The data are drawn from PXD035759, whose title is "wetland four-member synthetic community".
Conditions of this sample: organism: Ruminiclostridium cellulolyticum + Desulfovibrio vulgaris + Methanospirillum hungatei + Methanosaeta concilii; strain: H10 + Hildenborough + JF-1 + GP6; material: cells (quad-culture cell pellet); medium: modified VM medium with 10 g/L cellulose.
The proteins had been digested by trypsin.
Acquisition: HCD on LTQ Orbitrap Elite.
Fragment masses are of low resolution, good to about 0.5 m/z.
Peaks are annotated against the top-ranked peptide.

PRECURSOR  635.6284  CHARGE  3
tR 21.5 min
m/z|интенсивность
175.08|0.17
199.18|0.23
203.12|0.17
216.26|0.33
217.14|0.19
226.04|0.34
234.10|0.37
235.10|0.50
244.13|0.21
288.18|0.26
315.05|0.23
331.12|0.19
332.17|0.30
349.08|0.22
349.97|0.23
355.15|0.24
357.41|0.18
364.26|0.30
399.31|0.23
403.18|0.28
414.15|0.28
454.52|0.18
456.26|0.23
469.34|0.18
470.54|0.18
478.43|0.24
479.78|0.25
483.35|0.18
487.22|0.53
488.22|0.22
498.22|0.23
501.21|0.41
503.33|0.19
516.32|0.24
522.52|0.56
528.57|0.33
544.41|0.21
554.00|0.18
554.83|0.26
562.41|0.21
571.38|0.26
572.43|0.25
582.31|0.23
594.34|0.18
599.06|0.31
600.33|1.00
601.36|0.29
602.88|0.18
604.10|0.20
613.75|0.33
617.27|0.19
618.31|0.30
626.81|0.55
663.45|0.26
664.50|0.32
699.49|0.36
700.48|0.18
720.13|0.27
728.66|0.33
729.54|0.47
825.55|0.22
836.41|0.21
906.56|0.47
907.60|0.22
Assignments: 234.10 is y2; 349.08 is y3; 315.05 is b3; 487.22 is b5; 244.13 is b5++; 600.33 is b6; 478.43 is b9++; 528.57 is b10++; 729.54 is b14++; 836.41 is b16++; 331.12 is y3-H2O; 355.15 is b4-NH3; 582.31 is b6-H2O; 469.34 is b9-H2O++ or b5-H2O; 488.22 is b5 iso1; 601.36 is b6 iso1
Plausible peptides:
1. VSKGDLPQ[Deamidated]ETSANEVDSQ [40%]
2. VSKGDLPQETSAN[Deamidated]EVDSQ [40%]
3. VSKGDLPQETSANEVDSQ[Deamidated] [10%]
Localization is not certain.